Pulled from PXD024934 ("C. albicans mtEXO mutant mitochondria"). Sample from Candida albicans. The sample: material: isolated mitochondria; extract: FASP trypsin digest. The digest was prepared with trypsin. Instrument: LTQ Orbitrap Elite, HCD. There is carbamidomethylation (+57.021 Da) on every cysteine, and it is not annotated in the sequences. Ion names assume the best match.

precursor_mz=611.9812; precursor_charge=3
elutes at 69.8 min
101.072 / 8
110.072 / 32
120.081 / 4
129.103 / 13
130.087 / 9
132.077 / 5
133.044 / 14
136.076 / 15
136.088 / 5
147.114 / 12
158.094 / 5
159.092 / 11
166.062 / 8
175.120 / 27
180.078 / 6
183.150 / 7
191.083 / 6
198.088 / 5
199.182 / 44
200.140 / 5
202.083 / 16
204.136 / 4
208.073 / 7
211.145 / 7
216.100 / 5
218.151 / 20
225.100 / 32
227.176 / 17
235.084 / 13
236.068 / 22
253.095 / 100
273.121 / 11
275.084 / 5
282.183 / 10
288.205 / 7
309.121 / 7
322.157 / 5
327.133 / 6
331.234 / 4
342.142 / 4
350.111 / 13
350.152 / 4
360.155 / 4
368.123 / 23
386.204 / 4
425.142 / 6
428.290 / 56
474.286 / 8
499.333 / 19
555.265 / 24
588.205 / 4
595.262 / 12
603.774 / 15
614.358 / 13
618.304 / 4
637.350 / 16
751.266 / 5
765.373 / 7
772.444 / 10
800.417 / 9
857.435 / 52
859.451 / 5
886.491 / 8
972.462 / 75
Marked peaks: y1 at 147.11 | y2 at 218.15 | y3 at 331.23 | y4 at 428.29 | y7 at 772.44 | y8 at 886.49 | b2 at 227.18 | y1-18 at 129.10 | y1-17 at 130.09 | y2-18 at 200.14 | a2 at 199.18 | int(SNA) at 273.12 | int(LAP) at 282.18 | int(SNAS) at 360.16 | int(ISNA) at 386.20 | immonium C(cam) at 133.04
Best hit: IISNASCTTNCLAPLAK (0.99)
Modifications: only the fixed ones
Explained intensity: 26%
Cleavages seen: 7 of 16
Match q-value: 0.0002
Observed mass: 1832.922 Da
Looks chimeric with: DHDGYYWIR [z=2] - y1 at 175.12 | b2 at 253.10 | y2 at 288.21 | b3 at 368.12 | b4 at 425.14 | y3 at 474.29 | b5 at 588.21 | y4 at 637.35 | y5 at 800.42 | y6 at 857.44 | y7 at 972.46